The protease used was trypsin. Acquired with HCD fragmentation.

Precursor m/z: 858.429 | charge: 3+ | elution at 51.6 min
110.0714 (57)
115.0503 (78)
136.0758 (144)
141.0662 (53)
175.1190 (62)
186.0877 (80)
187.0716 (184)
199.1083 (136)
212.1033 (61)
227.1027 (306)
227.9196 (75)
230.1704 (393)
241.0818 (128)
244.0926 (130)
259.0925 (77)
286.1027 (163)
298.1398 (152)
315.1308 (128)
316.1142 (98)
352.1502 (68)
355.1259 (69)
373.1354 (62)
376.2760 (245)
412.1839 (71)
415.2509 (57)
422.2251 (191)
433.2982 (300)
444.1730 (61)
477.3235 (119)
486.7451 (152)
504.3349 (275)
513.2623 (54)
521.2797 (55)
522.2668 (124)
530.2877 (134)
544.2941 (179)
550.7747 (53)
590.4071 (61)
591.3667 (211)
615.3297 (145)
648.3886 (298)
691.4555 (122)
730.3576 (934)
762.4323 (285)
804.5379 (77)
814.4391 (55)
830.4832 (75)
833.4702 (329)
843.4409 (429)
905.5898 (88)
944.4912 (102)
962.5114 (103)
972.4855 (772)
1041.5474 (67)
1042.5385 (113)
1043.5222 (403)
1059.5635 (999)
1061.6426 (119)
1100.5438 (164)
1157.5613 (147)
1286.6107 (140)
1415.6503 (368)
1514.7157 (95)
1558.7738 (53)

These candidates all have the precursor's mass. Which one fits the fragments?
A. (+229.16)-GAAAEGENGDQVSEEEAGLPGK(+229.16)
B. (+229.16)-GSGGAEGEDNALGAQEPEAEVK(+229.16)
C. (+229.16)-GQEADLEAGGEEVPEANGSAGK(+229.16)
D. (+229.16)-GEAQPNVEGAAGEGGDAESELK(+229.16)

C
b and y ions that find a matching peak: 3 for A, 5 for B, 22 for C and 2 for D.

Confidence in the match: 99%
Marked peaks:
376.2760 → y1
433.2982 → y2
504.3349 → y3
591.3667 → y4
648.3886 → y5
762.4323 → y6
833.4702 → y7
962.5114 → y8
1059.5635 → y9
530.2877 → y9^2+
415.2509 → b2
544.2941 → b3
615.3297 → b4
730.3576 → b5
843.4409 → b6
972.4855 → b7
1043.5222 → b8
1100.5438 → b9
1157.5613 → b10
1286.6107 → b11
1415.6503 → b12
1514.7157 → b13
1041.5474 → y9-H2O
1042.5385 → y9-NH3
521.2797 → y9-H2O^2+
944.4912 → a7
115.0503 → GG internal
186.0877 → AN internal
187.0716 → AD internal
199.1083 → PE-CO internal
227.1027 → PE internal
241.0818 → EE-H2O internal
244.0926 → GGE internal
259.0925 → EE internal
298.1398 → PEA internal
315.1308 → EAN internal
316.1142 → EAD internal
373.1354 → GGEE internal
412.1839 → PEAN internal
444.1730 → QEAD internal
230.1704 → whole tag